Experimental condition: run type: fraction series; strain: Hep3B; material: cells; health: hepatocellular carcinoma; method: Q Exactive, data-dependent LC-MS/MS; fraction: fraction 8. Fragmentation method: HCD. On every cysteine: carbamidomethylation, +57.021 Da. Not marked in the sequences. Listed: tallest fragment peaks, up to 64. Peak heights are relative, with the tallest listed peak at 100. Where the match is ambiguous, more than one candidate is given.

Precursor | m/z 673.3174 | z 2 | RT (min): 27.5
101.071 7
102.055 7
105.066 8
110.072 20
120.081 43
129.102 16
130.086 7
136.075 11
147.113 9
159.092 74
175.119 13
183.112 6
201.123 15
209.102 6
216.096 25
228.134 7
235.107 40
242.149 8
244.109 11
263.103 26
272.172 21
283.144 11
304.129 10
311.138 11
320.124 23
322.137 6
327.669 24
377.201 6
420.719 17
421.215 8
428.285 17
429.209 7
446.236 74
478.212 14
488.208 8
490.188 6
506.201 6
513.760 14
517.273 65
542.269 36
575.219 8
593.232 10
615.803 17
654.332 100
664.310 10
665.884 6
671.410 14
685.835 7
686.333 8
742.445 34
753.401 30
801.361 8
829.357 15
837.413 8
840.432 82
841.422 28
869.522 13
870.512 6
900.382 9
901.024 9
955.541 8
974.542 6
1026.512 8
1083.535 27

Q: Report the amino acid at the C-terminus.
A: It is arginine (R).

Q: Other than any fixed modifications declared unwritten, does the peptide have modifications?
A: No, none.

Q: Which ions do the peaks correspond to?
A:
m/z 175.119: y(1) +R
m/z 446.236: y(4) +PSS
m/z 517.273: y(5) +A
m/z 654.332: y(6) +H
m/z 327.669: y(6)++
m/z 753.401: y(7) +V
m/z 377.201: y(7)++
m/z 840.432: y(8) +S
m/z 420.719: y(8)++
m/z 1026.512: y(9) +W
m/z 513.760: y(9)++
m/z 1083.535: y(10) +G
m/z 542.269: y(10)++
m/z 615.803: y(11)++ +F
m/z 263.103: b(2) +DF
m/z 320.124: b(3) +G
m/z 506.201: b(4) +W
m/z 593.232: b(5) +S
m/z 829.357: b(7) +VH
m/z 429.209: y(4)-NH3
m/z 575.219: b(5)-H2O
m/z 235.107: a(2)
m/z 478.212: a(4)
m/z 664.310: p-H2O++
m/z 209.102: internal HA
m/z 244.109: internal GW
m/z 110.072: Imm-H
m/z 120.081: Imm-F
m/z 159.092: Imm-W

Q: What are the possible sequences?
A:
#1 DFGWSVHAPSSR, 99%

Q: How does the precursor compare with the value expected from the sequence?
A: Calculated m/z: 673.3178; error: -0.6 ppm.

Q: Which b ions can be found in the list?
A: b2, b3, b4, b5 and b7.

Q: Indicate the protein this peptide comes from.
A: Aurora kinase A (AURKA, O14965), residues 274 to 285.